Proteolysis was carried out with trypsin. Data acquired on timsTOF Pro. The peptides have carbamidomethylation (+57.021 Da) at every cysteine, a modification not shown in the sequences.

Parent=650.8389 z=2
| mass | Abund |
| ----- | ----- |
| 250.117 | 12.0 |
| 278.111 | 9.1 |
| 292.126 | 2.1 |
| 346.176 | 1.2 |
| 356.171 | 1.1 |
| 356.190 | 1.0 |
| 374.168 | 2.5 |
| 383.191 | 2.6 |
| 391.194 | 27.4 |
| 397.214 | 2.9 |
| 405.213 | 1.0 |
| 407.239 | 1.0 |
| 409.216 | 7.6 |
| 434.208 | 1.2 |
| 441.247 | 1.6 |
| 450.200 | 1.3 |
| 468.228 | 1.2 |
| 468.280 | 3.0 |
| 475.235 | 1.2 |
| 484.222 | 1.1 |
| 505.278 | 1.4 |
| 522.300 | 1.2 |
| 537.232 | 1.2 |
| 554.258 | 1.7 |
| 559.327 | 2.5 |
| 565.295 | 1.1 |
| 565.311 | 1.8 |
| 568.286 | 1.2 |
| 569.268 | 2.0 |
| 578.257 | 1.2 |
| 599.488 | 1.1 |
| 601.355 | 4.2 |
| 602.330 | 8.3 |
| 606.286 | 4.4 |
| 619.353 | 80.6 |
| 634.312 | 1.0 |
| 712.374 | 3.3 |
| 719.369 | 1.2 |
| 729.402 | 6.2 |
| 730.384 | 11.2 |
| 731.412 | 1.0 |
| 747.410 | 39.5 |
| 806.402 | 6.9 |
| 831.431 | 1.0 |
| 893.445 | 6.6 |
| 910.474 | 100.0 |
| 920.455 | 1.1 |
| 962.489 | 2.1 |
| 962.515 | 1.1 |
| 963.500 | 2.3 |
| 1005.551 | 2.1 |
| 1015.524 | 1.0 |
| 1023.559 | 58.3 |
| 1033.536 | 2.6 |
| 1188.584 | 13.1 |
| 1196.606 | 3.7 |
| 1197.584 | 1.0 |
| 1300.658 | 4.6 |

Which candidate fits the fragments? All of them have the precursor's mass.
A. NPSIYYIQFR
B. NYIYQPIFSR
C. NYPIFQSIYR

Candidate B. Matched b and y ions: 0 for A, 9 for B and 3 for C.

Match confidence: 99%
Peaks accounted for: {"250.117": "a2", "278.111": "b2", "292.126": "internal YQ", "374.168": "b3-NH3", "391.194": "b3", "405.213": "internal IYQ", "409.216": "y3", "505.278": "y4-NH3", "522.300": "y4", "537.232": "b4-NH3", "554.258": "b4", "602.330": "y5-NH3", "619.353": "y5", "729.402": "y6-H2O", "730.384": "y6-NH3", "747.410": "y6", "893.445": "y7-NH3", "910.474": "y7", "1005.551": "y8-H2O", "1023.559": "y8", "1300.658": "precursor"}